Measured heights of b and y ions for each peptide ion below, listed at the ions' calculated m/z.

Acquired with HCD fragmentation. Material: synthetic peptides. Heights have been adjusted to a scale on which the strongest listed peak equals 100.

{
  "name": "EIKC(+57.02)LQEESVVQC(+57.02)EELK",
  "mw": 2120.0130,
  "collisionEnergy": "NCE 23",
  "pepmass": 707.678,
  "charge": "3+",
  "MZ": [147.113, 403.689, 453.223, 515.747, 559.263, 608.798, 644.344, 658.332, 675.316, 678.313, 806.371, 905.440, 939.950, 1004.508, 1091.540, 1216.588],
  "i": [11, 11, 26, 16, 32, 16, 5, 21, 16, 37, 79, 100, 5, 16, 26, 16],
  "annotation": ["y1", "y6(2+)", "y7(2+)", "b8(2+)", "b9(2+)", "b10(2+)", "b5", "b11(2+)", "y11(2+)", "y5", "y6", "y7", "y15(2+)", "y8", "y9", "b10"]
}

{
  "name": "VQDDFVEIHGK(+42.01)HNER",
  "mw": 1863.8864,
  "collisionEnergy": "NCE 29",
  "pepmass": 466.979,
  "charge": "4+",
  "MZ": [175.119, 228.134, 278.135, 304.162, 307.155, 343.161, 344.849, 387.863, 391.699, 418.204, 420.886, 460.228, 469.909, 508.251, 516.770, 546.594, 555.263, 581.292, 605.257, 630.826, 704.360, 725.369, 761.873, 782.390, 819.387, 919.449, 1032.533, 1161.576],
  "i": [11, 16, 2, 2, 5, 2, 7, 1, 16, 11, 7, 84, 9, 1, 53, 1, 16, 88, 4, 100, 36, 6, 11, 45, 7, 14, 2, 2],
  "annotation": ["y1", "b2", "y4(2+)", "y2", "y7(3+)", "b3", "y8(3+)", "y9(3+)", "y6(2+)", "y3", "y10(3+)", "y7(2+)", "y11(3+)", "y12(3+)", "y8(2+)", "y13(3+)", "y4", "y9(2+)", "b5", "y10(2+)", "y11(2+)", "y5", "y12(2+)", "y6", "y13(2+)", "y7", "y8", "y9"]
}

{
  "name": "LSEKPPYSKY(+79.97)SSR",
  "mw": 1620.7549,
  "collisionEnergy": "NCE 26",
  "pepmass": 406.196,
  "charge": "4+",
  "MZ": [175.119, 201.123, 349.183, 360.657, 388.841, 404.173, 431.539, 474.554, 485.705, 503.564, 534.232, 582.758, 592.213, 646.805, 720.308, 807.340, 970.403, 1067.456],
  "i": [1, 3, 2, 2, 6, 6, 5, 1, 4, 68, 19, 100, 7, 19, 2, 4, 2, 3],
  "annotation": ["y1", "b2", "y3", "y5(2+)", "y9(3+)", "y6(2+)", "y10(3+)", "y11(3+)", "y7(2+)", "y12(3+)", "y8(2+)", "y9(2+)", "y4", "y10(2+)", "y5", "y6", "y7", "y8"]
}

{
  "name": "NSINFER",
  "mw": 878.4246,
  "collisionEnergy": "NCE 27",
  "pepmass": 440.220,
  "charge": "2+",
  "MZ": [175.119, 202.082, 304.162, 315.166, 339.682, 451.230, 565.273, 678.357, 765.389],
  "i": [10, 25, 6, 11, 3, 19, 100, 60, 16],
  "annotation": ["y1", "b2", "y2", "b3", "y5(2+)", "y3", "y4", "y5", "y6"]
}

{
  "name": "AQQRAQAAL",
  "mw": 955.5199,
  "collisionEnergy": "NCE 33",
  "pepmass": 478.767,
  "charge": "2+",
  "MZ": [132.102, 200.103, 203.139, 278.154, 342.183, 377.701, 484.263, 555.300, 629.373, 683.358, 754.395, 757.432, 825.433],
  "i": [58, 55, 50, 9, 44, 36, 28, 47, 11, 73, 100, 76, 69],
  "annotation": ["y1", "b2", "y2", "b5(2+)", "b6(2+)", "b7(2+)", "b4", "b5", "y6", "b6", "b7", "y7", "b8"]
}

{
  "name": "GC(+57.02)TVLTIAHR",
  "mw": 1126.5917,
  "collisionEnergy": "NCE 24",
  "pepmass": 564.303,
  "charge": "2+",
  "MZ": [175.119, 218.059, 312.178, 319.107, 383.215, 405.253, 418.175, 455.777, 496.299, 531.260, 535.792, 597.347, 632.307, 710.431, 809.499, 910.547],
  "i": [16, 25, 6, 26, 31, 5, 18, 24, 23, 12, 6, 72, 5, 100, 35, 53],
  "annotation": ["y1", "b2", "y2", "b3", "y3", "y7(2+)", "b4", "y8(2+)", "y4", "b5", "y9(2+)", "y5", "b6", "y6", "y7", "y8"]
}

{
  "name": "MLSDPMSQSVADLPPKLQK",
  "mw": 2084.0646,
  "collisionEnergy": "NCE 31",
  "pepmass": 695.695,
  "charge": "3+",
  "MZ": [147.113, 245.132, 275.171, 332.164, 355.732, 388.255, 447.191, 613.403, 705.901, 710.456, 771.421, 819.948, 823.540, 877.461, 920.977, 938.567, 977.519, 1009.604, 1108.672, 1410.795],
  "i": [12, 42, 2, 8, 12, 4, 12, 12, 8, 100, 3, 55, 22, 4, 24, 11, 4, 30, 9, 4],
  "annotation": ["y1", "b2", "y2", "b3", "y6(2+)", "y3", "b4", "y5", "y13(2+)", "y6", "y14(2+)", "y15(2+)", "y7", "y16(2+)", "y17(2+)", "y8", "y18(2+)", "y9", "y10", "y13"]
}

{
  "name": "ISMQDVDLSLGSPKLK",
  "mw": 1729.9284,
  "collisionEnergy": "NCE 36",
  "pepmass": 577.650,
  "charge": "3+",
  "MZ": [147.113, 201.123, 260.197, 286.692, 315.203, 371.745, 388.292, 415.261, 460.222, 485.345, 529.316, 572.377, 575.249, 629.398, 636.364, 674.318, 700.393, 742.482, 765.913, 789.345, 809.429, 829.514, 942.598, 1057.625, 1156.694, 1271.721],
  "i": [11, 36, 15, 2, 2, 2, 4, 2, 2, 71, 2, 17, 11, 100, 2, 2, 5, 41, 2, 18, 6, 71, 27, 47, 12, 21],
  "annotation": ["y1", "b2", "y2", "y5(2+)", "y6(2+)", "y7(2+)", "y3", "y8(2+)", "b4", "y4", "y10(2+)", "y5", "b5", "y6", "y12(2+)", "b6", "y13(2+)", "y7", "y14(2+)", "b7", "y15(2+)", "y8", "y9", "y10", "y11", "y12"]
}

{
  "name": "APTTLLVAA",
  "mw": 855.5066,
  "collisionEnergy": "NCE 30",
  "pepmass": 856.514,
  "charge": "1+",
  "MZ": [169.097, 270.145, 371.193, 484.277, 597.361, 696.429, 767.466],
  "i": [7, 17, 32, 64, 100, 44, 9],
  "annotation": ["b2", "b3", "b4", "b5", "b6", "b7", "b8"]
}

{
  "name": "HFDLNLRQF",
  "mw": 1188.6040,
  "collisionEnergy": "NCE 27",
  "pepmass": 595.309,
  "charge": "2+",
  "MZ": [166.086, 285.135, 294.145, 400.162, 448.741, 450.246, 512.770, 513.246, 526.780, 563.330, 627.289, 677.373, 740.373, 790.457, 896.474, 905.484, 1052.552],
  "i": [5, 53, 3, 11, 5, 5, 11, 9, 1, 4, 4, 13, 4, 26, 3, 100, 79],
  "annotation": ["y1", "b2", "y2", "b3", "b7(2+)", "y3", "b8(2+)", "b4", "y8(2+)", "y4", "b5", "y5", "b6", "y6", "b7", "y7", "y8"]
}

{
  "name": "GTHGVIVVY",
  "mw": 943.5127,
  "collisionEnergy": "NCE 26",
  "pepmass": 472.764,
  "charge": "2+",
  "MZ": [182.081, 281.150, 296.135, 332.692, 353.157, 382.227, 452.225, 565.309, 664.378, 763.446],
  "i": [70, 23, 1, 7, 3, 2, 13, 24, 100, 47],
  "annotation": ["y1", "y2", "b3", "b7(2+)", "b4", "b8(2+)", "b5", "b6", "b7", "b8"]
}